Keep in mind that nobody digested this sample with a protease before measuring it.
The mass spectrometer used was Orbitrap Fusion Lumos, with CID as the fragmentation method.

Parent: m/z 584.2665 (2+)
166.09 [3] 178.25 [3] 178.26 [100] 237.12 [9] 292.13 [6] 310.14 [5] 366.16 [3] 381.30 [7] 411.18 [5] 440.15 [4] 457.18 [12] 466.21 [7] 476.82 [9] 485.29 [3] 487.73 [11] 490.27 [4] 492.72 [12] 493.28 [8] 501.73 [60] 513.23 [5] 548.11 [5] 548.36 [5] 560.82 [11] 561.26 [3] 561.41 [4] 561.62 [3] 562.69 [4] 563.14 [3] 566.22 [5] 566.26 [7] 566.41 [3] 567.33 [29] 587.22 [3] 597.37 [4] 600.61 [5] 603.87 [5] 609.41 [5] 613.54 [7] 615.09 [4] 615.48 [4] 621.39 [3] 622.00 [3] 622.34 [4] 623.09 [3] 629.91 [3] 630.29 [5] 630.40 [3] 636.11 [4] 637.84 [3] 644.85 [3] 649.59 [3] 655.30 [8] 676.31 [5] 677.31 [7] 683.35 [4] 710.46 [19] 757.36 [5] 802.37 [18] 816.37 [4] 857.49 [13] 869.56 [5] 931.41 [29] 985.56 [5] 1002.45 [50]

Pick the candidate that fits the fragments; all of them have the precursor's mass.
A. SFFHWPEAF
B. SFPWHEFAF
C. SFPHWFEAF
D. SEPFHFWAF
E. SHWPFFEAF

E
How many b and y ions does each candidate match? 8 for A, 8 for B, 10 for C, 6 for D and 12 for E.

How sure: almost certain
Ions assigned: 166.09 (y_1), 237.12 (y_2), 366.16 (y_3), 513.23 (y_4), 757.36 (y_6), 411.18 (b_3), 655.30 (b_5), 802.37 (b_6), 931.41 (b_7), 466.21 (b_7++), 1002.45 (b_8), 501.73 (b_8++), 492.72 (b_8-H2O++)